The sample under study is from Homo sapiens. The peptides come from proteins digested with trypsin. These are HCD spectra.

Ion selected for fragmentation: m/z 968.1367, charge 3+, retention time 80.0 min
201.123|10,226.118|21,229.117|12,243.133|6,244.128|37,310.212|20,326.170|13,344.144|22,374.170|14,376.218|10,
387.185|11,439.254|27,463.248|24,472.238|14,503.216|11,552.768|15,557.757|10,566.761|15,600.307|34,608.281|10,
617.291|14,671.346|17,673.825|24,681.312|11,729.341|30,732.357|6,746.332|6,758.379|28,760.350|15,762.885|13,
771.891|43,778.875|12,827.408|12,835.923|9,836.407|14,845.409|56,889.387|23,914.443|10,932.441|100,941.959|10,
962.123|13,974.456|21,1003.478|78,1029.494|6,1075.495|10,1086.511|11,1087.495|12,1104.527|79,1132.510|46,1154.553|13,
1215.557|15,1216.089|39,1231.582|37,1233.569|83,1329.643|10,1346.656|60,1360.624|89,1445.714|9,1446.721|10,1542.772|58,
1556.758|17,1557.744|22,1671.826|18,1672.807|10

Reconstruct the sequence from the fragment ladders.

The neutral mass calculated from the precursor m/z 968.1367 and charge 3+ is 2901.388 Da.

y ions: C-terminus first, starting mass water plus a proton (19.018):
y? 376.218: +357.200 = residues not identified by this step
y? 463.248: +87.030 = S
y? 600.307: +137.059 = H
y? 671.346: +71.039 = A
y? 758.379: +87.033 = S
y? 932.441: +174.062 = maybe S + S
y? 1003.478: +71.037 = A
y? 1104.527: +101.049 = T
y? 1233.569: +129.042 = E
y? 1346.656: +113.087 = L/I
y? 1445.714: +99.058 = V
y? 1542.772: +97.058 = P
y? 1671.826: +129.054 = E
Last y ion to MH+: 1230.57 = residues not identified by this step

b ions: N-terminus first, starting mass one proton (1.007):
b2 229.117: +228.110 = a gap that fits D + L/I, or E + V, or M + P (order open)
b3 344.144: +115.027 = D
b4 472.238: +128.094 = K
b? 845.409: +373.171 = residues not identified by this step
b? 974.456: +129.047 = E
b? 1075.495: +101.039 = T
b? 1132.510: +57.015 = G
b? 1231.582: +99.072 = V
b? 1360.624: +129.042 = E
b? 1556.758: +196.134 = a gap that fits P + V (order open)

That gives [228.110 Da]DK[373.171 Da]ETGVEPVLETA[174.062 Da]SAHS[357.200 Da]; these steps do not settle the rest. Any L could be I.

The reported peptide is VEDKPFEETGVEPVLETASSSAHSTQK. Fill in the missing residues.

228.110 Da is VE, whose residues add up to 228.111.
373.171 Da is PFE, whose residues add up to 373.164.
174.062 Da is SS, whose residues add up to 174.064.
357.200 Da is TQK, whose residues add up to 357.201.
Its calculated mass is 2901.388 Da, and the precursor gives 2901.388.

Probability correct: 0.99
Explained peaks: a2+ (201.123), b2+ (229.117), int. LE (243.133), int. DK (244.128), int. PVL (310.212), int. VEP (326.170), b3+ (344.144), int. PFE (374.170), y3+ (376.218), int. ETGV (387.185), int. EPVL (439.254), y4+ (463.248), b4+ (472.238), int. PFEE (503.216), y11++ (552.768), b10-H2O++ (557.757), b10++ (566.761), y5+ (600.307), y12-H2O++ (608.281), y12++ (617.291), y6+ (671.346), y13++ (673.825), b13++ (729.341), y7+ (758.379), y15-H2O++ (762.885), y15++ (771.891), b14++ (778.875), y16++ (836.407), b7+ (845.409), y18++ (914.443), y9+ (932.441), b17-NH3++ (941.959), parent-H2O+++ (962.123), b8+ (974.456), y10+ (1003.478), b19++ (1029.494), b9+ (1075.495), y11-H2O+ (1086.511), y11-NH3+ (1087.495), y11+ (1104.527), b10+ (1132.510), y12-H2O+ (1215.557), y23++ (1216.089), b11+ (1231.582), y12+ (1233.569), y13-NH3+ (1329.643), y13+ (1346.656), b12+ (1360.624), y14+ (1445.714), y14+ iso1 (1446.721), y15+ (1542.772), b14+ (1556.758), y16+ (1671.826)